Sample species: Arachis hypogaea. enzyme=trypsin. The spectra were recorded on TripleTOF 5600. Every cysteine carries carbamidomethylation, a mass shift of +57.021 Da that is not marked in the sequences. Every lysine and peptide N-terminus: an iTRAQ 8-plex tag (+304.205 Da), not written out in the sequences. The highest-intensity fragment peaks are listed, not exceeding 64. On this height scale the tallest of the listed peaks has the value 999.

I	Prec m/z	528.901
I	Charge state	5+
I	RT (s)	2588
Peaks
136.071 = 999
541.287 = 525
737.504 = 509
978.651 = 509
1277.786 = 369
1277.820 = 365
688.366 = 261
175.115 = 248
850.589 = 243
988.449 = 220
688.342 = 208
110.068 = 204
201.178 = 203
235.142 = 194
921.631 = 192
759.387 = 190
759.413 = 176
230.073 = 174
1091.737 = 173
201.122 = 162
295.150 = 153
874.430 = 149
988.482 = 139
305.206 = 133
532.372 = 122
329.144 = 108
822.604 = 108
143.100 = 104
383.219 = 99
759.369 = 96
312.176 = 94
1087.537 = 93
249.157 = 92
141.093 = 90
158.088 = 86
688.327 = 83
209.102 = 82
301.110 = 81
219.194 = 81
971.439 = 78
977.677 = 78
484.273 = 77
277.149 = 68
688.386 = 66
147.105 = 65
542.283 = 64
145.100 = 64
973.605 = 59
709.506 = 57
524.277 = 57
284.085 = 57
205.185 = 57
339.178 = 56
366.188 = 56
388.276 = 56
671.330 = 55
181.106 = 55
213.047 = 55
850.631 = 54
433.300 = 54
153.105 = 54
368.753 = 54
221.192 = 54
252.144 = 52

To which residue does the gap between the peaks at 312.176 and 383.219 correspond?
The gap amounts to 71.043; the matching residue is alanine (A) at residue mass 71.037.

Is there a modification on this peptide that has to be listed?
None.

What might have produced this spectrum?
KLAGLADLYVNDAFGTAHR 99%

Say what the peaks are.
y2 at 312.176, y3 at 383.219, y5 at 541.287, y6 at 688.342, y7 at 759.387, y8 at 874.430, y9 at 988.449, y10 at 1087.537, b1 at 737.504, b2 at 850.589, b3 at 921.631, b4 at 978.651, b5 at 1091.737, b7 at 1277.820, y2-NH3 at 295.150, y3-NH3 at 366.188, y6-NH3 at 671.330, y9-NH3 at 971.439, a1 at 709.506, a2 at 822.604, int. AH-CO at 181.106, int. AH at 209.102, int. VND at 329.144, immonium H at 110.068

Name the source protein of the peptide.
Phosphoglycerate kinase (Ahy_B08g090732, A0A444Y0J8), residues 137 to 155; the same sequence is also encoded elsewhere (other genes: 1).